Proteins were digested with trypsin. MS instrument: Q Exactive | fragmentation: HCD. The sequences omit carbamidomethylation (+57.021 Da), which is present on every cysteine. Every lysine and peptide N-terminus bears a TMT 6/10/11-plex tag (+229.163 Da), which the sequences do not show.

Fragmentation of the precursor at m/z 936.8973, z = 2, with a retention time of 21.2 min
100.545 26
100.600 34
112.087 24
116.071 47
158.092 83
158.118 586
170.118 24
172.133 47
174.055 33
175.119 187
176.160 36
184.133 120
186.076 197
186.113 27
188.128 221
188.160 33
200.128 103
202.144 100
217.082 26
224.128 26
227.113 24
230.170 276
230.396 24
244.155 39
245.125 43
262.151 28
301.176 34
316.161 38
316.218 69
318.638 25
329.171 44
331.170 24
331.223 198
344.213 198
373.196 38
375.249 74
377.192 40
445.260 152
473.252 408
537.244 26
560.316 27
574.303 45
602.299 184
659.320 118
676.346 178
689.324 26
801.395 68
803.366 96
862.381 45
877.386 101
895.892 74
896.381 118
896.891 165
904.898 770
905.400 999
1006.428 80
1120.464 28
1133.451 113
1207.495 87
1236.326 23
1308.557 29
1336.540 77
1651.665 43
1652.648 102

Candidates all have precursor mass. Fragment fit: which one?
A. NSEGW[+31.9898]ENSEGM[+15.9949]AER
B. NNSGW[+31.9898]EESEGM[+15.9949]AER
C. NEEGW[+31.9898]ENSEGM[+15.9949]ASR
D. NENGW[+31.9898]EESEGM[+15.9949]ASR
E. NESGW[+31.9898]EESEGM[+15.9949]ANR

C, which is NEEGW[+31.9898]ENSEGM[+15.9949]ASR.

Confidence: 90%
Labelled peaks:
y1 175.119
y2 262.151
y5 537.244
b1 344.213
b2 473.252
b3 602.299
b4 659.320
b5 877.386
b6 1006.428
b7 1120.464
b8 1207.495
b9 1336.540
y1-NH3 158.092
y2-NH3 245.125
y3-NH3 316.161
y7-CH4SO 689.324
y8-CH4SO 803.366
a1 316.218
a2 445.260
a3 574.303
a9 1308.557
prec-CH4SO^2+ 904.898
imm(R-NH3) 112.087
tag ion 230.170
prec-CH4SO^2+ isotope 905.400